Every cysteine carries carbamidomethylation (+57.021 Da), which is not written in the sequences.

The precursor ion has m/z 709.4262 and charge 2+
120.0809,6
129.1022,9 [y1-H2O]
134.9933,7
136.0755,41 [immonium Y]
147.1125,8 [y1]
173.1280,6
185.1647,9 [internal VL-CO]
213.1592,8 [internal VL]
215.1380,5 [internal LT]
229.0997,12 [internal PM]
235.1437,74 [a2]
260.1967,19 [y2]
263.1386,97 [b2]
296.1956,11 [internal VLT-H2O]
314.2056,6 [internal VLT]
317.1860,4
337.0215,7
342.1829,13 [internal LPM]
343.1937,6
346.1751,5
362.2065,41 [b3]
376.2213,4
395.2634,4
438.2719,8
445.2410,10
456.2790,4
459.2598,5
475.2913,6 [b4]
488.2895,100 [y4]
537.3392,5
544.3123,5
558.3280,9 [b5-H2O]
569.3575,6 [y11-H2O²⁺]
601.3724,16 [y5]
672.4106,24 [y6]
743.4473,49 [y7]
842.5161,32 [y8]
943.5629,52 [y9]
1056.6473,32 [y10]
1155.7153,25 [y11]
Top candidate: YVVLTVAALPMLK
Assignment confidence: 0.99
Calculated mass: 1416.8414 Da
Error: -2.5 ppm
Intensity explained: 89%
Bond coverage: 10 of 12

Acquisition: Organism of origin: Homo sapiens. For these spectra the fragmentation method was HCD.